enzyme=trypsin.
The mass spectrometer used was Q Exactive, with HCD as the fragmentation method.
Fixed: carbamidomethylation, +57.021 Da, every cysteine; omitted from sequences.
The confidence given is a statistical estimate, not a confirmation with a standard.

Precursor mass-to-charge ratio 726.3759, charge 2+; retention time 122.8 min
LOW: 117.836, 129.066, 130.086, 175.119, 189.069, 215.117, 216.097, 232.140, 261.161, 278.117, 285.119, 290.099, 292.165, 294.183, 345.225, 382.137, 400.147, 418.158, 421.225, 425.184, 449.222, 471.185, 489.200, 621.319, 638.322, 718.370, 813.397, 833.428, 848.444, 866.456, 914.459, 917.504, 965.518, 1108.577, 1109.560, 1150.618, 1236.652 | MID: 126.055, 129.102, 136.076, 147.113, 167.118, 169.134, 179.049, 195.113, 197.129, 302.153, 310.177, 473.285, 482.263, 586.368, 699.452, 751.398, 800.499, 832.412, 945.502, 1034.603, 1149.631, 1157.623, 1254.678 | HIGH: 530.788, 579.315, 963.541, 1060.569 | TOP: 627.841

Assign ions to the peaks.
129.066 = b2 | 136.076 = Y immonium | 175.119 = y1 | 215.117 = y2-NH3 | 216.097 = b3 | 232.140 = y2 | 285.119 = b4-H2O | 345.225 = y3 | 400.147 = b5-H2O | 418.158 = b5 | 471.185 = b6-H2O | 473.285 = y4 | 489.200 = b6 | 586.368 = y5 | 699.452 = y6 | 800.499 = y7 | 1034.603 = y9 | 1149.631 = y10 | 1236.652 = y11

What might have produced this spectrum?
  AGSSDAYTIIQLGR [99%]

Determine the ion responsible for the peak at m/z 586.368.
m/z 586.368: y5, the last 5 residues (IQLGR), charge 1+.

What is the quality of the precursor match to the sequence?
Calc. m/z 726.3781, error -3.0 ppm.

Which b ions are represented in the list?
b2, b3, b5 and b6.

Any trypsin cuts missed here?
None were missed.